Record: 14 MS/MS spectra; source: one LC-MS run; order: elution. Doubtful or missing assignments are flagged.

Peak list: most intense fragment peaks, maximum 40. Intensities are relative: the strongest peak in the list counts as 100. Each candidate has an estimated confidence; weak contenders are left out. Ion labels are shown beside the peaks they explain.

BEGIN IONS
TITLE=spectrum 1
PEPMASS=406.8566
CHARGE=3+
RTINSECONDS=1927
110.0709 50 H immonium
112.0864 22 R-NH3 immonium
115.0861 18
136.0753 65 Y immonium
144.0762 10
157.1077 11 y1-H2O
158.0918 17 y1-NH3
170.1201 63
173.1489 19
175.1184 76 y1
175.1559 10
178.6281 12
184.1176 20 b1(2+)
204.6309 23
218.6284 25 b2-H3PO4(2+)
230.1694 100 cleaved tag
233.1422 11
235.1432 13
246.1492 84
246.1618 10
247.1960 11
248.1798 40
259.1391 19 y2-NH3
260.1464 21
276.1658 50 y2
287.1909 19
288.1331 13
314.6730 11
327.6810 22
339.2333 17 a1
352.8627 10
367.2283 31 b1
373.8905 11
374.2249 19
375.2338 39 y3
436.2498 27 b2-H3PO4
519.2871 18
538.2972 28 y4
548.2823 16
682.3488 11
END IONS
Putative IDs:
1) [TMT6plex]-HS[Phospho]M[Oxidation]YVTR, probability 99%

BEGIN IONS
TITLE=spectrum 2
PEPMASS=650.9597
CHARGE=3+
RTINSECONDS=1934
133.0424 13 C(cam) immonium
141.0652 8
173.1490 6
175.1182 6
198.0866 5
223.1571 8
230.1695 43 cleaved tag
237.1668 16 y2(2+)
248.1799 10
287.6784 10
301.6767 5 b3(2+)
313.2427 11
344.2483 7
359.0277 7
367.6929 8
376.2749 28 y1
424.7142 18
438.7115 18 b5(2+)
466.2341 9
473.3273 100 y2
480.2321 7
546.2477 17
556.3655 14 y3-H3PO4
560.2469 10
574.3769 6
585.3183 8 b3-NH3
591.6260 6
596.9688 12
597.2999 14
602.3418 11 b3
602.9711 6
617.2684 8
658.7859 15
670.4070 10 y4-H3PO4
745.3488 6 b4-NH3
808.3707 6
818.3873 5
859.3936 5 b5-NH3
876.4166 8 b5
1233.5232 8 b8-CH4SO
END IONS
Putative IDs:
1) [TMT6plex]-RSEC[Carbamidomethyl]NM[Oxidation]C[Carbamidomethyl]NT[Phospho]PK[TMT6plex], probability 99%

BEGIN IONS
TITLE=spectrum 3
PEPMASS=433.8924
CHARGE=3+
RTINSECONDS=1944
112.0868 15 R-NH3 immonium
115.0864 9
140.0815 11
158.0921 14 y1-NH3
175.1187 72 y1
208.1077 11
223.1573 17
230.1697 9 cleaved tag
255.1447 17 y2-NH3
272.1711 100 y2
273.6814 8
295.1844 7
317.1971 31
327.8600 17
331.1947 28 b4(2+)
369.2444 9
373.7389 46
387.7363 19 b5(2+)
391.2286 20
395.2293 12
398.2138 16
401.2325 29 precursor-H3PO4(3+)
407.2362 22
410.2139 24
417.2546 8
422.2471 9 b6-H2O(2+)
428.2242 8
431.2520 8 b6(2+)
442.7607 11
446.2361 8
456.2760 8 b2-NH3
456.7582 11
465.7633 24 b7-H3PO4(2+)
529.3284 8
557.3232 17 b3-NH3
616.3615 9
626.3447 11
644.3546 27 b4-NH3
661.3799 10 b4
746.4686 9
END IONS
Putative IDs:
1) [TMT6plex]-RSTSLSS[Phospho]PR, probability 95%
2) [TMT6plex]-RSTSLS[Phospho]SPR, probability 5%

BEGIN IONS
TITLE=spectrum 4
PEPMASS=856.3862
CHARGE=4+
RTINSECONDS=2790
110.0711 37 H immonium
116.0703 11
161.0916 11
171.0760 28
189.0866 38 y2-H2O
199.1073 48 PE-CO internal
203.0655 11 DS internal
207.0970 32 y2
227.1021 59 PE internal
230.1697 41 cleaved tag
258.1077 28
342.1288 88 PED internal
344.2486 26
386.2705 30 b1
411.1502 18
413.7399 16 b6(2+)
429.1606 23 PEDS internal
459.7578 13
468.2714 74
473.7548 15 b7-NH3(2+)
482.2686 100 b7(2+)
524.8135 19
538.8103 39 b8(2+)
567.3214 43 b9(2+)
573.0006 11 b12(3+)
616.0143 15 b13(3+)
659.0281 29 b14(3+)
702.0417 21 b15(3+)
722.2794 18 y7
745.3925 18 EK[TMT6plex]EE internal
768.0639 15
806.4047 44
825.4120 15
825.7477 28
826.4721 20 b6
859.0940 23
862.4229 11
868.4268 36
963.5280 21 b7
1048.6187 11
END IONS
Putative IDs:
1) [TMT6plex]-RPGTQGHLGPEK[TMT6plex]EEEES[Phospho]DGEPEDSSTS, probability 80%

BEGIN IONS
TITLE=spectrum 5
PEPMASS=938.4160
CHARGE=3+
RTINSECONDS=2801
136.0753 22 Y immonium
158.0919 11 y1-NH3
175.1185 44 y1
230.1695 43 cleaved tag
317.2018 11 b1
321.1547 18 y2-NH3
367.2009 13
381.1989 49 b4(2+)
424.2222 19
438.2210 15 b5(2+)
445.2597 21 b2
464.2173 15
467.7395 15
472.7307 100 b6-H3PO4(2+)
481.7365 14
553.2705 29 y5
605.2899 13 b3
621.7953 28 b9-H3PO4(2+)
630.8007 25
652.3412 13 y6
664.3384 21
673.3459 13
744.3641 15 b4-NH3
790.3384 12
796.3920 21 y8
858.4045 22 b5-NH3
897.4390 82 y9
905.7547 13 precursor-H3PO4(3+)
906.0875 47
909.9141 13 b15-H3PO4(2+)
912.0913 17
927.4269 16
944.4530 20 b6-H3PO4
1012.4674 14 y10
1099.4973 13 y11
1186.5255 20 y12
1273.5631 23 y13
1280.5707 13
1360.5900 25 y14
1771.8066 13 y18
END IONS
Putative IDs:
1) [TMT6plex]-SQC[Carbamidomethyl]RNS[Phospho]PSNLSSSSDTGSVGGTYR, probability 98%

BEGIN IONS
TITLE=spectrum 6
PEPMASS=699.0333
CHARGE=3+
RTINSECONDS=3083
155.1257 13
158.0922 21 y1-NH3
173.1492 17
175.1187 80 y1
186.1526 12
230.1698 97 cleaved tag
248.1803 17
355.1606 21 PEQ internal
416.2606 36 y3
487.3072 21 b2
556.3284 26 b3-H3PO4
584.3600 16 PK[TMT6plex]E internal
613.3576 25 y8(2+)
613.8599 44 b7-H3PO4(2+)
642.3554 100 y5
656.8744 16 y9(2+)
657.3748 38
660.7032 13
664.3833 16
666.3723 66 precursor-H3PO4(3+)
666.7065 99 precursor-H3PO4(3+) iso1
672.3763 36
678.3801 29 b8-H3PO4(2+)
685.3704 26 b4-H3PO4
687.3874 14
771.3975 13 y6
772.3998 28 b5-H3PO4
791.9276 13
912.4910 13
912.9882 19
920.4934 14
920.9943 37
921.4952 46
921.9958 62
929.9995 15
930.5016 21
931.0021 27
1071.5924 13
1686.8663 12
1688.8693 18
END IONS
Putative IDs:
1) [Acetyl]-SK[TMT6plex]S[Phospho]ESPK[TMT6plex]EPEQLR, probability 90%

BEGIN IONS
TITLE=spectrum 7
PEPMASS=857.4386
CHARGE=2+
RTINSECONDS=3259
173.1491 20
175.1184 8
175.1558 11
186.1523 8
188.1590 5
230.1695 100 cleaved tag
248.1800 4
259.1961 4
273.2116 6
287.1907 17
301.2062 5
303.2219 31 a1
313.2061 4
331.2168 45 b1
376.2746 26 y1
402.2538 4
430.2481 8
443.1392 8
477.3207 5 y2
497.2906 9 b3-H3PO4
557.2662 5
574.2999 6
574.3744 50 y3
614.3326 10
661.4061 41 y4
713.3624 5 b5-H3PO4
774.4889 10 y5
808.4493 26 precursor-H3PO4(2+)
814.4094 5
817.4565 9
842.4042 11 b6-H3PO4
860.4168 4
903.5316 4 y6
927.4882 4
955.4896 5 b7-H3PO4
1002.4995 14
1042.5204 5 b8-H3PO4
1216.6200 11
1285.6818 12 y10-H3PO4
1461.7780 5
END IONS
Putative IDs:
1) [TMT6plex]-TPS[Phospho]SEEISPTK[TMT6plex], probability 75%
2) [TMT6plex]-TPSS[Phospho]EEISPTK[TMT6plex], probability 25%

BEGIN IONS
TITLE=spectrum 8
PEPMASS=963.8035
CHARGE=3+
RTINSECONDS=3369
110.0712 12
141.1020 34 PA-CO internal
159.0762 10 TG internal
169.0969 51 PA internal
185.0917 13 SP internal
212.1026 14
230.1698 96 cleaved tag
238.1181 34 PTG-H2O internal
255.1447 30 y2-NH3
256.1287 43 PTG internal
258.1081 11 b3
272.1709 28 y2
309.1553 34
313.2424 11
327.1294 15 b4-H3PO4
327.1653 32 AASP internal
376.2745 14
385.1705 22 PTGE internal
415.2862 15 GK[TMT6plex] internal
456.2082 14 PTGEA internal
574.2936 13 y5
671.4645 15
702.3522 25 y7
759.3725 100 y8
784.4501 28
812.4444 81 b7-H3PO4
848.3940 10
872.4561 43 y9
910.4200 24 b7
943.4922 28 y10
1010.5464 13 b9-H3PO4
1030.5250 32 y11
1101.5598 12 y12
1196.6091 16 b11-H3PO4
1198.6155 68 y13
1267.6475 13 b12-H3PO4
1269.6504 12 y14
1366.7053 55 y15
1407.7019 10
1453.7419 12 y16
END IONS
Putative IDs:
1) [Acetyl]-ASGS[Phospho]AGK[TMT6plex]PTGEAASPAPASAIGGASSQPR, probability 95%

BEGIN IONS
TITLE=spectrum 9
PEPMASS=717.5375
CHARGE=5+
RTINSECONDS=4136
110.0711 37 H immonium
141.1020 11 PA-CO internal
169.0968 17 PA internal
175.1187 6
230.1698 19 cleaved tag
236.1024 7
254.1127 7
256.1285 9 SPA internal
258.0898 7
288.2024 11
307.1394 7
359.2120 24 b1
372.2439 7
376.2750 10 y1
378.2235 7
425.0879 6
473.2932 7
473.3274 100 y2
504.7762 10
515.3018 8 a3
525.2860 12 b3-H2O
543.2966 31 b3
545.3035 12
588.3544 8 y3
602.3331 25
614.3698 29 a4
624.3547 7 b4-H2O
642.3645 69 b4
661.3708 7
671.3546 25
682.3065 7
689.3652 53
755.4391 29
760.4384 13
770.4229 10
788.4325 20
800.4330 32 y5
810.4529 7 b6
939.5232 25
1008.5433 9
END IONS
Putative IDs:
1) [TMT6plex]-EPSVPAS[Phospho]C[Carbamidomethyl]AVSATYERS[Phospho]PSPAHLPDDPK[TMT6plex], probability 20%
2) [TMT6plex]-EPSVPASC[Carbamidomethyl]AVSATYERS[Phospho]PS[Phospho]PAHLPDDPK[TMT6plex], probability 15%
3) [TMT6plex]-EPSVPAS[Phospho]C[Carbamidomethyl]AVSATYERSPS[Phospho]PAHLPDDPK[TMT6plex], probability 10%
4) [TMT6plex]-EPSVPASC[Carbamidomethyl]AVS[Phospho]ATYERS[Phospho]PSPAHLPDDPK[TMT6plex], probability 10%

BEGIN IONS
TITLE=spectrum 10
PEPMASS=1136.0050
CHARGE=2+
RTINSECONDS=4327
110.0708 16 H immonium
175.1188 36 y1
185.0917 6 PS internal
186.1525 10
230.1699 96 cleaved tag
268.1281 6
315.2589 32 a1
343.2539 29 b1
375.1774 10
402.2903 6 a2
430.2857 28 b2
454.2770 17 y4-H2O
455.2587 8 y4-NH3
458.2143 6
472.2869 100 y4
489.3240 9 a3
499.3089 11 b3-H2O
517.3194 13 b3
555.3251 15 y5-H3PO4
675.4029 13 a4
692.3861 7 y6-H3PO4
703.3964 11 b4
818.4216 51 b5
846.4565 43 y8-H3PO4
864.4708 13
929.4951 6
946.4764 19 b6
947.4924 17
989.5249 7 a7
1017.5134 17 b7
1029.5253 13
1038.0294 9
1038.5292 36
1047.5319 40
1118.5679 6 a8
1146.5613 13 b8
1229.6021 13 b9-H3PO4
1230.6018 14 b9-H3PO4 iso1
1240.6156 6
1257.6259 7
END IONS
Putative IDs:
1) [TMT6plex]-LSSWDQAET[Phospho]PGHT[Phospho]PSLR, probability 98%

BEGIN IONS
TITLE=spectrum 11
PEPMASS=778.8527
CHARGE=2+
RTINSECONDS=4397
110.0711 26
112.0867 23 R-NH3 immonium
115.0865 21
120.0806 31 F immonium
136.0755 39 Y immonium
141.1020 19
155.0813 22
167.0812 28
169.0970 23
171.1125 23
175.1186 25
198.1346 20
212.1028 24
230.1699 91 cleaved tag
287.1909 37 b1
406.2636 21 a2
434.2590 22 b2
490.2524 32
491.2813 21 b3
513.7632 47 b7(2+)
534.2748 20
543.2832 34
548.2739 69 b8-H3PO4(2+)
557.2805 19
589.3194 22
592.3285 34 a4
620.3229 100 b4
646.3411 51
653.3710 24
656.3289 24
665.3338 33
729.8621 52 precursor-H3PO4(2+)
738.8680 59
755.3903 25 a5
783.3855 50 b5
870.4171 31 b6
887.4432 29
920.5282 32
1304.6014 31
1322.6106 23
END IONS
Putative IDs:
1) [TMT6plex]-GFGEYSRS[Phospho]PTF, probability 80%
2) [TMT6plex]-GFGEYSRSPT[Phospho]F, probability 15%

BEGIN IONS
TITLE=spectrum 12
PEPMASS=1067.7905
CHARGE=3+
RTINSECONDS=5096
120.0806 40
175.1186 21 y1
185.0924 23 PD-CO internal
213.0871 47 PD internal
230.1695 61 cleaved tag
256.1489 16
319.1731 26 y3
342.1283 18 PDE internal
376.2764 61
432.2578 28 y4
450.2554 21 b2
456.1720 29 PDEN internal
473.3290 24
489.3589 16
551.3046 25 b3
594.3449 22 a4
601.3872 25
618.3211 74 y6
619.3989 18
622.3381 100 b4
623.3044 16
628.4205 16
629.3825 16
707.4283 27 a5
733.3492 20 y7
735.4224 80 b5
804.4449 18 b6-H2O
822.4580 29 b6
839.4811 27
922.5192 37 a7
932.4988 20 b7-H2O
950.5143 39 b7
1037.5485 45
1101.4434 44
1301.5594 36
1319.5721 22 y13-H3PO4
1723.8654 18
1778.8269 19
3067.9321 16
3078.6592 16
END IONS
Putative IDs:
1) [TMT6plex]-GYTALSQS[Phospho]PDENLVSLDS[Phospho]DSDGELGSR, probability 25%
2) [TMT6plex]-GYTALSQSPDENLVSLDS[Phospho]DS[Phospho]DGELGSR, probability 20%
3) [TMT6plex]-GYTALSQS[Phospho]PDENLVS[Phospho]LDSDSDGELGSR, probability 10%
4) [TMT6plex]-GYTALSQSPDENLVS[Phospho]LDS[Phospho]DSDGELGSR, probability 10%

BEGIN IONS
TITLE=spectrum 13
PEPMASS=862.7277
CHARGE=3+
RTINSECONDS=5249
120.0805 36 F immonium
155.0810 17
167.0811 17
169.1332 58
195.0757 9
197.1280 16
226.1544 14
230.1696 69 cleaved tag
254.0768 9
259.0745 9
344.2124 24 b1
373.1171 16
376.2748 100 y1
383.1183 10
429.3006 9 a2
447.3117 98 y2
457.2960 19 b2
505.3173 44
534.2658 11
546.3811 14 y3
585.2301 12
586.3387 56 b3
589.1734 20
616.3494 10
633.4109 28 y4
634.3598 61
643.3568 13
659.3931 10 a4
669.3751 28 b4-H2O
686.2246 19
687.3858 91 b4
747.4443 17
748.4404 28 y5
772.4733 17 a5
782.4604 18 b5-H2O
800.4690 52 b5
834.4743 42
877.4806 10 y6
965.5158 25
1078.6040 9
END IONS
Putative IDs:
1) [TMT6plex]-NLETLPS[Phospho]FS[Phospho]SDEEDSVAK[TMT6plex], probability 40%
2) [TMT6plex]-NLETLPS[Phospho]FSS[Phospho]DEEDSVAK[TMT6plex], probability 40%
3) [TMT6plex]-NLETLPSFS[Phospho]S[Phospho]DEEDSVAK[TMT6plex], probability 15%

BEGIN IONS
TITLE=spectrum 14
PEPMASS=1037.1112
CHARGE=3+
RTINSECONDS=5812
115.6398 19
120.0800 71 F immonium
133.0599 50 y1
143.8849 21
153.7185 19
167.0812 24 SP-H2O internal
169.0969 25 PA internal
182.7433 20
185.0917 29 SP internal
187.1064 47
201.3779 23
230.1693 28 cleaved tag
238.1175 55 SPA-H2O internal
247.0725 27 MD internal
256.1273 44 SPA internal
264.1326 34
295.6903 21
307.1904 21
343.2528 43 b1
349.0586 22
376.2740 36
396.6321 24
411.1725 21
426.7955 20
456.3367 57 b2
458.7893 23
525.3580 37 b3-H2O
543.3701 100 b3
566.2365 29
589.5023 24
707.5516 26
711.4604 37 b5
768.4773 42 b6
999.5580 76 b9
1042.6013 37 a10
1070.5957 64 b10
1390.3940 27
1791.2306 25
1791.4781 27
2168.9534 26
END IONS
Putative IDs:
1) [TMT6plex]-LLSPAGSSGAPAS[Phospho]PAC[Carbamidomethyl]SS[Phospho]PPSSEFMDVN, probability 40%
2) [TMT6plex]-LLSPAGSSGAPAS[Phospho]PAC[Carbamidomethyl]SSPPSS[Phospho]EFMDVN, probability 15%
3) [TMT6plex]-LLSPAGSSGAPAS[Phospho]PAC[Carbamidomethyl]SSPPS[Phospho]SEFMDVN, probability 15%
4) [TMT6plex]-LLSPAGSSGAPAS[Phospho]PAC[Carbamidomethyl]S[Phospho]SPPSSEFMDVN, probability 5%

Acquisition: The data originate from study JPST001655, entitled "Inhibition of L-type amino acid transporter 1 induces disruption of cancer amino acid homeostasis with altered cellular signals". The biological material was derived from Homo sapiens. Phosphoproteomics of three human biliary tract cancer cell lines treated briefly with the LAT1 inhibitor JPH203 versus untreated controls. Cells were treated for 15 or 30 minutes to find immediate phosphorylation signaling changes. Sample details: material: biliary tract cancer cells; strain: KKU-100; time: 15 min; extract: Fe(III)-IMAC phosphopeptide enrichment. The proteins were cleaved with trypsin. The mass spectrometer was Q Exactive.